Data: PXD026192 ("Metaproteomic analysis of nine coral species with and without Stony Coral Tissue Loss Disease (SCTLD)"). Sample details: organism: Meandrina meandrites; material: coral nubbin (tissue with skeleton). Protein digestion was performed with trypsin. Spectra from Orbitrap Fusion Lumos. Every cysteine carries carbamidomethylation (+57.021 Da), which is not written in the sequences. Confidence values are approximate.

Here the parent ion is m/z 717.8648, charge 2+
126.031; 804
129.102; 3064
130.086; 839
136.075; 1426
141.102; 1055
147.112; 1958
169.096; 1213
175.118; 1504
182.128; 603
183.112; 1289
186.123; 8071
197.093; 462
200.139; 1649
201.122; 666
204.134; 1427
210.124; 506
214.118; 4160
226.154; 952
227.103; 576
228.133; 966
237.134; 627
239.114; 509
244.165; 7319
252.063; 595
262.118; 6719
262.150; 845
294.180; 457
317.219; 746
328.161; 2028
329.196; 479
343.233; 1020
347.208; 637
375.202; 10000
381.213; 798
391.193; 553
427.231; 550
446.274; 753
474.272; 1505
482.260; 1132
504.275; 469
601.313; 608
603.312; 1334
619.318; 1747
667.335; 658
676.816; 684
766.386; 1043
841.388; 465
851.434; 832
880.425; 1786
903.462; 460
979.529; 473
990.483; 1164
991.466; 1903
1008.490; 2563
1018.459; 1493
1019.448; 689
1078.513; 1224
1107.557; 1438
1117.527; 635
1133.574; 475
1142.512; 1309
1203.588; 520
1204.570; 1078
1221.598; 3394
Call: NVNVQNFHTSFK (probable)
Molecular formula: C64H95N19O19
Share of listed intensity explained: 41%
Backbone bonds with an ion: 10 of 11
Order not shown by the fragments: N1-V2
Fragment annotation:
186.123 → a2
214.118 → b2
1221.598 → y10
129.102 → y1-H2O
1008.490 → y8
328.161 → b3
147.112 → y1
991.466 → y8-NH3
880.425 → y7
619.318 → y5
1107.557 → y9
990.483 → y8-H2O
482.260 → y4
1204.570 → y10-NH3
766.386 → y6
130.086 → y1-NH3
381.213 → y3
601.313 → y5-H2O
427.231 → b4
1203.588 → y10-H2O
197.093 → b2-NH3
294.180 → y2